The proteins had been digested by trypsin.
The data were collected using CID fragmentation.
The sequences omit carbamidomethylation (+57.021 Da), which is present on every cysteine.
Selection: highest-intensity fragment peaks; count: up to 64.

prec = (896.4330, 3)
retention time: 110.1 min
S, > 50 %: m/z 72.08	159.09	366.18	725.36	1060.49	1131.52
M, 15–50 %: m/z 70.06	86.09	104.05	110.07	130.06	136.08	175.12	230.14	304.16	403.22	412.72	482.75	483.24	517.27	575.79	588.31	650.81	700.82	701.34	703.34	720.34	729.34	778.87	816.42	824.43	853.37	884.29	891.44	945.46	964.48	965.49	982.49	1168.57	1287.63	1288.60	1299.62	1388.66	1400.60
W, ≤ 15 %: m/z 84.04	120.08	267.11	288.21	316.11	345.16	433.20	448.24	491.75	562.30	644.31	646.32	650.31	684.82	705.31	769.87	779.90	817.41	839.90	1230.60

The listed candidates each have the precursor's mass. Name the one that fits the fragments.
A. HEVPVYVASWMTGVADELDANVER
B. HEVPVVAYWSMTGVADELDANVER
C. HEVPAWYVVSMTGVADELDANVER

Which one? A, HEVPVYVASWMTGVADELDANVER. Matched b and y ion counts: 29 for A, 24 for B and 25 for C.

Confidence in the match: very high, 99%
Fragment assignments:
* 70.06 = immonium P
* 72.08 = immonium V
* 84.04 = immonium E-H2O
* 86.09 = immonium L/I
* 104.05 = immonium M
* 110.07 = immonium H
* 136.08 = immonium Y
* 159.09 = immonium W
* 175.12 = y(1)
* 267.11 = b(2)
* 304.16 = y(2)
* 316.11 = int. ADE
* 345.16 = int. ASW
* 366.18 = b(3)
* 403.22 = y(3)
* 412.72 = b(7)++
* 448.24 = b(8)++
* 482.75 = b(9)-H2O++
* 491.75 = b(9)++
* 517.27 = y(4)
* 562.30 = b(5)
* 575.79 = b(10)-H2O++
* 588.31 = y(5)
* 644.31 = y(12)++
* 650.31 = b(11)++
* 700.82 = b(12)++
* 703.34 = y(6)
* 720.34 = b(13)-H2O++
* 725.36 = b(6)
* 729.34 = b(13)++
* 769.87 = b(14)-H2O++
* 778.87 = b(14)++
* 816.42 = y(7)
* 824.43 = b(7)
* 945.46 = y(8)
* 964.48 = b(9)-H2O
* 965.49 = b(9)-H2O isotope
* 982.49 = b(9)
* 1060.49 = y(9)
* 1131.52 = y(10)
* 1168.57 = b(10)
* 1230.60 = y(11)
* 1287.63 = y(12)
* 1299.62 = b(11)
* 1388.66 = y(13)